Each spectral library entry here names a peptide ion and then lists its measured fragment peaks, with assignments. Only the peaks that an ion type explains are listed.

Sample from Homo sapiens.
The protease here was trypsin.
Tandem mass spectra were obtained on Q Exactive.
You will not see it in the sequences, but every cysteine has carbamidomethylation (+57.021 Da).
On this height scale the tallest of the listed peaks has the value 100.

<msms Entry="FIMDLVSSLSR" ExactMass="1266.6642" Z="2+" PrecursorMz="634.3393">
<mz>175.1183 201.1228 229.1191 233.1642 247.0737 261.1588 360.1574 462.2643 507.2230 549.2971 648.3661 761.4500 876.4789 1007.5160 1120.6005</mz>
<intensity>3 1 2 42 4 17 7 4 5 29 29 23 41 100 1</intensity>
<ion>"y1+" "SL internal" "DL internal" "a2+" "MD internal" "b2+" "IMD internal" "y4+" "b4+" "y5+" "y6+" "y7+" "y8+" "y9+" "y10+"</ion>
</msms>
ID confidence: 0.99

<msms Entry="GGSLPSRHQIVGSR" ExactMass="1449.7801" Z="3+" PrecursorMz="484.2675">
<mz>158.0920 175.1188 184.0716 202.0819 319.1712 418.2393 511.2885 531.3226 606.3094 1039.5696 1119.6042 1136.6241</mz>
<intensity>4 14 2 7 2 5 2 3 2 8 13 100</intensity>
<ion>"y1-NH3+" "y1+" "b3-H2O+" "b3+" "y3+" "y4+" "y9-H2O++" "y5+" "PSRHQ internal" "y9+" "y10-NH3+" "y10+"</ion>
</msms>
ID confidence: 0.99